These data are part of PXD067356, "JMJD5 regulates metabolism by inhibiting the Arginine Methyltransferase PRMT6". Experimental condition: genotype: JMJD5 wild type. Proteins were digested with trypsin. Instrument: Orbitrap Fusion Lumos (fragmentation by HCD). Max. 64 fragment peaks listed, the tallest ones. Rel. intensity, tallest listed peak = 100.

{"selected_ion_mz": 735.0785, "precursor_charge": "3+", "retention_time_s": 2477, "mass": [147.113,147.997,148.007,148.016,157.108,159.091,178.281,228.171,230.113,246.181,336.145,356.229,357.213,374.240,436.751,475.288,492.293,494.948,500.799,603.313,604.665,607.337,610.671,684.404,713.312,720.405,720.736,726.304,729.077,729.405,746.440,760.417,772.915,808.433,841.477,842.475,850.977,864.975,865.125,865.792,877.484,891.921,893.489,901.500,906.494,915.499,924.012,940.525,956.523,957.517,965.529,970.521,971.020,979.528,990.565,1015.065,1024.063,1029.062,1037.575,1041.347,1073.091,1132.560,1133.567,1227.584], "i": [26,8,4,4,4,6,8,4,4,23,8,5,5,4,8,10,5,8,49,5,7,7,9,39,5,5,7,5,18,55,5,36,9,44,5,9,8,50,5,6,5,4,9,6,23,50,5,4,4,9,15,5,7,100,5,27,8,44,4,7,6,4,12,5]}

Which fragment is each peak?
147.113 (y1); 246.181 (y2); 374.240 (y3); 475.288 (y4); 746.440 (y7); 877.484 (y8); 990.565 (y9); 760.417 (y14^2); 1024.063 (y19^2); 684.404 (b6); 842.475 (b8); 956.523 (b9); 607.337 (b11^2); 729.405 (b13^2); 772.915 (b14^2); 808.433 (b15^2); 864.975 (b16^2); 915.499 (b17^2); 979.528 (b18^2); 1029.062 (b19^2); 228.171 (y2-H2O); 356.229 (y3-H2O); 357.213 (y3-NH3); 1015.065 (y19-H2O^2); 906.494 (b17-H2O^2); 970.521 (b18-H2O^2); 971.020 (b18-NH3^2); 729.077 (p-H2O^3); 230.113 (int. TQ)

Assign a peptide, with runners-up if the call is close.
RIVSLDSANTRLMSALTQVK, probability 99%

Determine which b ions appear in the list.
b6, b8, b9, b11, b13, b14, b15, b16, b17, b18 and b19.

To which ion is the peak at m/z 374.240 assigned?
m/z: 374.240 | Ion: y3 | Description: the last 3 residues (QVK), charge 1+